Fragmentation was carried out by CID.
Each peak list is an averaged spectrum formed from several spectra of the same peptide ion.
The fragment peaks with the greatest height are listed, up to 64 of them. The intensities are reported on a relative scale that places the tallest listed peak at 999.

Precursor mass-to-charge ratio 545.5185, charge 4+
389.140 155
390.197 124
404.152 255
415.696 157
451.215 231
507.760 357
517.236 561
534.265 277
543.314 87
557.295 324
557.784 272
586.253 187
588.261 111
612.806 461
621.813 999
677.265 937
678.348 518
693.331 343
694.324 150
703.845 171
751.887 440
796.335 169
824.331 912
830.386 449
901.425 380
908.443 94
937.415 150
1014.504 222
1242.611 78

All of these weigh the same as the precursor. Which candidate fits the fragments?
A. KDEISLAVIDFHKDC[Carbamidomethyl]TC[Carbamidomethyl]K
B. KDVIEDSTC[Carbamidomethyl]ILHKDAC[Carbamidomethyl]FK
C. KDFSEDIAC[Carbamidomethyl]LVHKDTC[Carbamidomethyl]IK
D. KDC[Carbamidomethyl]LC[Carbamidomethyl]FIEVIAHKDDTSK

Answer: D
Matched b and y ions by option: 0 for A, 0 for B, 3 for C and 17 for D.

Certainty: 0.99
Identified fragments:
389.140 int(DC[Carbamidomethyl]L)
390.197 int(FIE)
404.152 b3
415.696 y7^2
451.215 y8^2
507.760 y9^2
517.236 b4
534.265 int(LC[Carbamidomethyl]FI)
557.295 y10^2
612.806 y11-H2O^2
621.813 y11^2
677.265 b5
678.348 y12^2
693.331 y6
694.324 y6 M+1
751.887 y13^2
796.335 a6
824.331 b6
830.386 y7
901.425 y8
937.415 b7
1014.504 y9
1242.611 y11